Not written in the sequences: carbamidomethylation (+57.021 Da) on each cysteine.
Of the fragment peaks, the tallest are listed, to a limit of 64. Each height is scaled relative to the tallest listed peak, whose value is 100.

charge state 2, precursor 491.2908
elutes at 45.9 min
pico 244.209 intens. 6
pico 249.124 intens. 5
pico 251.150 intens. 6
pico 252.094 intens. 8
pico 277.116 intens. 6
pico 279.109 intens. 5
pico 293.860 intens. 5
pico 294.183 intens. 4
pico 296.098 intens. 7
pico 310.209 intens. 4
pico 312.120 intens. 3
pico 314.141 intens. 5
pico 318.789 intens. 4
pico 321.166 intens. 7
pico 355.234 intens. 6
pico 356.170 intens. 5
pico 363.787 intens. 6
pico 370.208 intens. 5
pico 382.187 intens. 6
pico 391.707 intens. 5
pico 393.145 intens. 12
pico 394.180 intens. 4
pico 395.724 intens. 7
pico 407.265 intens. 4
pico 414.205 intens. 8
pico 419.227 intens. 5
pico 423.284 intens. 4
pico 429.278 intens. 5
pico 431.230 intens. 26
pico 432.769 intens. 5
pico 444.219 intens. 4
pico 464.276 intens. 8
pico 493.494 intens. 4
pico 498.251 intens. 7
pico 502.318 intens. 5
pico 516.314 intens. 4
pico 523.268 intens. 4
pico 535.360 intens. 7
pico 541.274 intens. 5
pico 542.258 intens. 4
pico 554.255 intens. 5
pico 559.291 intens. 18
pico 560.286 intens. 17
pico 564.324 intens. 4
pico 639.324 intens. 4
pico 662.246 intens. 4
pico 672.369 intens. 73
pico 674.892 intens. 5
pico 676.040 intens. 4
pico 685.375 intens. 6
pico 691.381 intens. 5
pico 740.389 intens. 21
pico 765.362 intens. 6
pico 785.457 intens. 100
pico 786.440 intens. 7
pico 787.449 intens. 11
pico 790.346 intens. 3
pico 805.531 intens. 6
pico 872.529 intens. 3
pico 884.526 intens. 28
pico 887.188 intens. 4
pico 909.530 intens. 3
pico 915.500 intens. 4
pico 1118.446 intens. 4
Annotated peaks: 310.209 [b3], 314.141 [QGQ internal], 414.205 [y4-NH3], 431.230 [y4], 542.258 [y5-NH3], 559.291 [y5], 672.369 [y6], 785.457 [y7], 884.526 [y8]
Interpretation: PVLLQGQAR (secure, 99%)
Mods: none | Elemental formula: C43H76N14O12 | Bonds covered: 5 of 8 | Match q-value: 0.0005 | Precursor neutral mass: 980.567 Da | Peptide ends: one end was not made by the enzyme

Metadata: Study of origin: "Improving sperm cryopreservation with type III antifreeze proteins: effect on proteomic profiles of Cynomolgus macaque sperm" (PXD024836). Experimental condition: organism: Macaca fascicularis; material: sperm. Digest: trypsin. MS instrument: timsTOF Pro.